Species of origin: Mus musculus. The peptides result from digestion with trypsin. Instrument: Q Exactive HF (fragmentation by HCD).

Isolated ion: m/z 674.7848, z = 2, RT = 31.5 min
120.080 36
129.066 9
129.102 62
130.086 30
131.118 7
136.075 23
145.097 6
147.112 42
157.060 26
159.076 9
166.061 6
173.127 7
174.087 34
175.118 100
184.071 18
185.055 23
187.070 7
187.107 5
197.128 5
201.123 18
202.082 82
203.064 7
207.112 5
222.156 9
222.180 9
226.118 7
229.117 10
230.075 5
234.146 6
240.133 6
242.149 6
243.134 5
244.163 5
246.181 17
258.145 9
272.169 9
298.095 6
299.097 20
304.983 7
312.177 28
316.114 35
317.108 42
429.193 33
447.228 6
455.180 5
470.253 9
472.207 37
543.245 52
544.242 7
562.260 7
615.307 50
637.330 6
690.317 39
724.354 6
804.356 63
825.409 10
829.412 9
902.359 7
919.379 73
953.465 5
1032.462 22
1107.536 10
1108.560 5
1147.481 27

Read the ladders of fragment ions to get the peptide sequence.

A neutral mass of 1347.555 Da follows from the precursor at m/z 674.7848 with charge 2+.

The y ions, taken from the C-terminus, build up from water plus a proton (19.018):
y1 175.118: +156.100 = R
y2 312.177: +137.059 = H
y3 472.207: +160.030 = C(+57.02)
y4 543.245: +71.038 = A
y5 690.317: +147.072 = F
y6 804.356: +114.039 = N
y7 919.379: +115.023 = D
y8 1032.462: +113.083 = L/I
y9 1147.481: +115.019 = D
MH+ minus the last y ion: 201.08 = a gap that fits N + S (order open)

Series: b; read from: N-terminus; start: a proton (1.007):
b2 202.082: +201.075 = a gap that fits N + S (order open)
b3 317.108: +115.026 = D

Together the steps give (201.075 Da)DLDNFAC(cam)HR, with each open stretch written as its mass. Any L could be I.

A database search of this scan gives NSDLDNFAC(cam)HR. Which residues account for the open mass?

201.075 = NS (calculated 201.075)
The whole peptide comes to 1347.563 Da, against 1347.555 measured.

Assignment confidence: confident, 99%
Matched peaks:
* 175.118 = y1
* 202.082 = b2
* 919.379 = y7
* 804.356 = y6
* 543.245 = y4
* 317.108 = b3
* 690.317 = y5
* 472.207 = y3
* 120.080 = imm F
* 174.087 = a2
* 312.177 = y2
* 1147.481 = y9
* 185.055 = b2-NH3
* 1032.462 = y8
* 299.097 = b3-H2O
* 184.071 = b2-H2O
* 201.123 = internal-DL-CO
* 229.117 = internal-DL
* 902.359 = y7-NH3
* 203.064 = internal-SD
* 298.095 = internal-C(cam)H
* 230.075 = internal-DN
* 455.180 = y3-NH3